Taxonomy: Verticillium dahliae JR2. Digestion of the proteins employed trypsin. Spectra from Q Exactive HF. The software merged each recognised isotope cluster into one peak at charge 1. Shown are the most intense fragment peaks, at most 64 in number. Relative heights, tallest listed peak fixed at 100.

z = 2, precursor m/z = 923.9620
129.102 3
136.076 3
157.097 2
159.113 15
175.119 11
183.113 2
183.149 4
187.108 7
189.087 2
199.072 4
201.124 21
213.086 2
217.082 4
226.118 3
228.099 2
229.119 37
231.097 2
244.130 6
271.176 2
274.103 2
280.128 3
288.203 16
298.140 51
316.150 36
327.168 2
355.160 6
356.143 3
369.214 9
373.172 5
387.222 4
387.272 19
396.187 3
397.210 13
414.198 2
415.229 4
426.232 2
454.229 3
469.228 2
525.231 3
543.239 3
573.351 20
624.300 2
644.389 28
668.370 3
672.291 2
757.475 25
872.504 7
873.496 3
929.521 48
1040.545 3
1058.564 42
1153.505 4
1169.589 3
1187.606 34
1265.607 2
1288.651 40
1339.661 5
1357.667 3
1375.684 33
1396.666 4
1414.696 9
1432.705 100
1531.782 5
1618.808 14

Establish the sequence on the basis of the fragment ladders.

Taking the precursor at m/z 923.9620 with its charge of 2+, we get a neutral mass of 1845.909 Da.

The y ions, taken from the C-terminus, build up from water plus a proton (19.018):
y1 175.119: +156.101 = R
y2 288.203: +113.084 = L/I
y3 387.272: +99.069 = V
y4 573.351: +186.079 = W
y5 644.389: +71.038 = A
y6 757.475: +113.086 = L/I
y7 872.504: +115.029 = D
y8 929.521: +57.017 = G
y9 1058.564: +129.043 = E
y10 1187.606: +129.042 = E
y11 1288.651: +101.045 = T
y12 1375.684: +87.033 = S
y13 1432.705: +57.021 = G
y14 1531.782: +99.077 = V
y15 1618.808: +87.026 = S
Taking the last y ion from MH+ leaves 228.11 = possibly D + L/I, or E + V, or M + P (order not shown)

With a proton (1.007) as the starting point, the b ladder from the N-terminus reads:
b2 229.119: +228.112 = possibly D + L/I, or E + V, or M + P (order not shown)
b3 316.150: +87.031 = S

That gives [228.112 Da]SVGSTEEGDLAWVLR; these steps do not settle the rest. L = Leu or Ile.

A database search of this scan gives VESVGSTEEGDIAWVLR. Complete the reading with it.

- VE: calculated 228.111, observed 228.112
The peptide's calculated mass is 1845.911 Da.

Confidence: 99%
Annotated peaks: y1 (175.119) | y2 (288.203) | y3 (387.272) | y4 (573.351) | y5 (644.389) | y6 (757.475) | y7 (872.504) | y8 (929.521) | y9 (1058.564) | y10 (1187.606) | y11 (1288.651) | y12 (1375.684) | y13 (1432.705) | y14 (1531.782) | y15 (1618.808) | b2 (229.119) | b3 (316.150) | y2-17 (271.176) | y9-18 (1040.545) | y10-18 (1169.589) | y12-18 (1357.667) | y13-18 (1414.696) | b3-18 (298.140) | b4-18 (397.210) | b5-18 (454.229) | a2 (201.124) | int. VG-28 (129.102) | int. VG (157.097) | int. SV-28 (159.113) | int. SV (187.108) | int. ST (189.087) | int. ES-18 (199.072) | int. TE-18 (213.086) | int. ES (217.082) | int. SVG-18 (226.118) | int. TE (231.097) | int. SVG (244.130) | int. ESVG (373.172)